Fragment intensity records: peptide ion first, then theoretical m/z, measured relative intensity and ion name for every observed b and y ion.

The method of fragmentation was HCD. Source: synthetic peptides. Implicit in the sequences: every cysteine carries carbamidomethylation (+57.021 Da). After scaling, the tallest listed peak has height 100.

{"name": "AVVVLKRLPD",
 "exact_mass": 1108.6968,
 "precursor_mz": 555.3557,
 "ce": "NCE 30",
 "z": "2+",
 "peaks": [[171.113, 47, "b2"], [231.098, 28, "y2"], [270.181, 57, "b3"], [344.182, 3, "y3"], [369.250, 22, "b4"], [371.235, 11, "y6²⁺"], [383.769, 2, "b7²⁺"], [420.769, 41, "y7²⁺"], [470.303, 100, "y8²⁺"], [482.334, 4, "b5"], [500.283, 17, "y4"], [519.837, 8, "y9²⁺"], [628.378, 41, "y5"], [741.462, 61, "y6"], [766.530, 7, "b7"], [840.530, 54, "y7"], [879.614, 15, "b8"], [939.599, 37, "y8"]]}

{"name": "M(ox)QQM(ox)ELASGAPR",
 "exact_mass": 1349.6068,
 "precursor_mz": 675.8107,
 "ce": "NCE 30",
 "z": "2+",
 "peaks": [[175.119, 5, "y1"], [272.172, 59, "y2"], [276.101, 65, "b2"], [343.209, 13, "y3"], [400.230, 38, "y4"], [404.160, 38, "b3"], [474.234, 4, "y9²⁺"], [487.262, 82, "y5"], [538.264, 11, "y10²⁺"], [551.195, 13, "b4"], [558.299, 100, "y6"], [602.293, 3, "y11²⁺"], [671.383, 55, "y7"], [680.238, 10, "b5"], [793.322, 8, "b6"], [800.426, 57, "y8"], [864.359, 6, "b7"], [947.461, 63, "y9"], [951.391, 2, "b8"], [1075.520, 60, "y10"], [1079.450, 5, "b10"], [1203.579, 4, "y11"]]}

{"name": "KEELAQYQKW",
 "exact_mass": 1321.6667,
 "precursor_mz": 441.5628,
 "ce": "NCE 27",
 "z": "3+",
 "peaks": [[205.097, 26, "y1"], [258.145, 13, "b2"], [286.158, 7, "b5²⁺"], [312.661, 14, "y4²⁺"], [333.192, 49, "y2"], [350.187, 2, "b6²⁺"], [376.690, 2, "y5²⁺"], [387.187, 29, "b3"], [461.251, 18, "y3"], [500.271, 100, "b4"], [559.796, 2, "b9²⁺"], [571.309, 67, "b5"], [624.314, 64, "y4"], [699.367, 27, "b6"], [752.373, 14, "y5"], [823.410, 2, "y6"], [862.430, 3, "b7"], [990.489, 3, "b8"]]}

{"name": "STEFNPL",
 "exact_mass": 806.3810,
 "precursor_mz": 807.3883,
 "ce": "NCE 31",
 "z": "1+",
 "peaks": [[189.087, 10, "b2"], [229.155, 100, "y2"], [318.130, 25, "b3"], [343.198, 16, "y3"], [465.198, 16, "b4"], [579.241, 11, "b5"]]}

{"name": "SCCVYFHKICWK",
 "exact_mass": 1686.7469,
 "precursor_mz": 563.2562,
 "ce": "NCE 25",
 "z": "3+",
 "peaks": [[248.070, 17, "b2"], [408.101, 2, "b3"], [436.234, 4, "y6²⁺"], [509.768, 3, "y7²⁺"], [591.300, 14, "y8²⁺"], [606.307, 3, "y4"], [640.834, 16, "y9²⁺"], [720.849, 100, "y10²⁺"], [734.402, 3, "y5"], [800.865, 6, "y11²⁺"], [871.461, 2, "y6"], [1018.529, 2, "y7"], [1181.592, 2, "y8"]]}

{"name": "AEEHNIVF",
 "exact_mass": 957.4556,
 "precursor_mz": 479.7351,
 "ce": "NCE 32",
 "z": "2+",
 "peaks": [[166.086, 71, "y1"], [201.087, 7, "b2"], [265.155, 8, "y2"], [291.119, 7, "b5²⁺"], [347.661, 3, "b6²⁺"], [467.188, 14, "b4"], [581.231, 100, "b5"], [694.315, 96, "b6"], [793.384, 14, "b7"]]}

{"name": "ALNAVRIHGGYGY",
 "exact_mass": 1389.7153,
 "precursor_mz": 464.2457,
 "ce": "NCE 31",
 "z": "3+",
 "peaks": [[182.081, 100, "y1"], [185.128, 29, "b2"], [239.103, 28, "y2"], [299.171, 11, "b3"], [370.208, 5, "b4"], [402.166, 5, "y3"], [438.264, 11, "b8²⁺"], [466.775, 11, "b9²⁺"], [495.286, 38, "b10²⁺"], [511.264, 3, "y9²⁺"], [516.209, 3, "y5"], [546.783, 6, "y10²⁺"], [576.817, 13, "b11²⁺"], [603.804, 49, "y11²⁺"], [605.328, 26, "b12²⁺"], [625.378, 7, "b6"], [653.268, 5, "y6"], [660.346, 13, "y12²⁺"], [738.462, 6, "b7"], [875.521, 5, "b8"], [922.453, 5, "y8"], [989.564, 3, "b10"], [1021.521, 4, "y9"], [1092.558, 2, "y10"]]}

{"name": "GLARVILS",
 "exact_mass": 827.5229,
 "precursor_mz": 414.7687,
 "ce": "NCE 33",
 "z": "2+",
 "peaks": [[106.050, 29, "y1"], [171.113, 7, "b2"], [199.629, 2, "b4²⁺"], [219.134, 13, "y2"], [242.150, 1, "b3"], [249.163, 3, "b5²⁺"], [305.705, 2, "b6²⁺"], [398.251, 29, "b4"], [497.319, 48, "b5"], [587.388, 3, "y5"], [610.404, 100, "b6"], [658.425, 29, "y6"], [723.488, 19, "b7"]]}

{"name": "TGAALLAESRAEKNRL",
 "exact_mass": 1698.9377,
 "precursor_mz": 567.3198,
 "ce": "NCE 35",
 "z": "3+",
 "peaks": [[132.102, 23, "y1"], [159.076, 46, "b2"], [230.114, 43, "b3"], [301.151, 18, "b4"], [414.235, 7, "b5"], [487.281, 22, "y8²⁺"], [530.341, 9, "y4"], [551.802, 11, "y9²⁺"], [587.320, 66, "y10²⁺"], [643.862, 100, "y11²⁺"], [700.404, 63, "y12²⁺"], [727.398, 5, "b8"], [730.421, 4, "y6"], [735.923, 57, "y13²⁺"], [771.442, 29, "y14²⁺"], [799.952, 29, "y15²⁺"]]}